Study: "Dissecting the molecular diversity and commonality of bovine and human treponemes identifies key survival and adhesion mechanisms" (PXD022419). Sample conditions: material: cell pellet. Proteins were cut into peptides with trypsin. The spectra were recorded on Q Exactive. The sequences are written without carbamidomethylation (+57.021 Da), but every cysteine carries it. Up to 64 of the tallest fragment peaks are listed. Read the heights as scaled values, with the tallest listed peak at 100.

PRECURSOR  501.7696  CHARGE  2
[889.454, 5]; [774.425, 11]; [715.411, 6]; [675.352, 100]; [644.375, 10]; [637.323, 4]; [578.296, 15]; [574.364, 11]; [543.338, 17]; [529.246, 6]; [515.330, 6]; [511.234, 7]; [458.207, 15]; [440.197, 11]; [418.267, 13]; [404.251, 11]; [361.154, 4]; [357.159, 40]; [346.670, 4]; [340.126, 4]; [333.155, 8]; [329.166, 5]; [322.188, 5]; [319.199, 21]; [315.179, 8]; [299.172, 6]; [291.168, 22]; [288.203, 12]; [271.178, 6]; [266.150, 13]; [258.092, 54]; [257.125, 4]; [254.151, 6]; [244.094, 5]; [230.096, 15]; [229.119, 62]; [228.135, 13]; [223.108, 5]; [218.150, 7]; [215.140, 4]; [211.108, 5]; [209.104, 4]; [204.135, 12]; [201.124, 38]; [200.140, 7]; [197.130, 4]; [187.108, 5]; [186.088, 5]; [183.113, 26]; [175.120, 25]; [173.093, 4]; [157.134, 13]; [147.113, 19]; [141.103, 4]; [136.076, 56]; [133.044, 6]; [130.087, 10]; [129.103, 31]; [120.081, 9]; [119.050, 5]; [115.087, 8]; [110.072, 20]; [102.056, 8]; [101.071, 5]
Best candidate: IDVPCVTAK 99%
Chemical formula: C43H75N11O14S
Intensity explained: 46%
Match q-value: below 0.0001
Measured neutral mass: 1001.525 Da
Order not fixed by the main ion series: none
Assigned peaks:
[889.454, 5] [y8]; [774.425, 11] [y7]; [715.411, 6] [?]; [675.352, 100] [y6]; [644.375, 10] [?]; [637.323, 4] [?]; [578.296, 15] [y5]; [574.364, 11] [?]; [543.338, 17] [?]; [529.246, 6] [internal-PCVTA]; [515.330, 6] [?]; [511.234, 7] [?]; [458.207, 15] [internal-PCVT]; [440.197, 11] [?]; [418.267, 13] [y4]; [404.251, 11] [?]; [361.154, 4] [internal-CVT]; [357.159, 40] [internal-VPC]; [346.670, 4] [?]; [340.126, 4] [?]; [333.155, 8] [?]; [329.166, 5] [?]; [322.188, 5] [?]; [319.199, 21] [y3]; [315.179, 8] [?]; [299.172, 6] [?]; [291.168, 22] [?]; [288.203, 12] [?]; [271.178, 6] [?]; [266.150, 13] [?]; [258.092, 54] [?]; [257.125, 4] [?]; [254.151, 6] [?]; [244.094, 5] [?]; [230.096, 15] [?]; [229.119, 62] [b2]; [228.135, 13] [?]; [223.108, 5] [?]; [218.150, 7] [y2]; [215.140, 4] [?]; [211.108, 5] [b2-H2O]; [209.104, 4] [?]; [204.135, 12] [?]; [201.124, 38] [a2]; [200.140, 7] [y2-H2O]; [197.130, 4] [?]; [187.108, 5] [?]; [186.088, 5] [?]; [183.113, 26] [?]; [175.120, 25] [?]; [173.093, 4] [?]; [157.134, 13] [?]; [147.113, 19] [y1]; [141.103, 4] [?]; [136.076, 56] [?]; [133.044, 6] [Imm-C(cam)]; [130.087, 10] [y1-NH3]; [129.103, 31] [y1-H2O]; [120.081, 9] [?]; [119.050, 5] [?]; [115.087, 8] [?]; [110.072, 20] [?]; [102.056, 8] [?]; [101.071, 5] [?]
Likely also present: LAHSDYTAENILR, 3+, precursor 501.59. Ions: 175.120 = y1, 288.203 = y2, 322.188 = b3, 515.330 = y4, 644.375 = y5, 715.411 = y6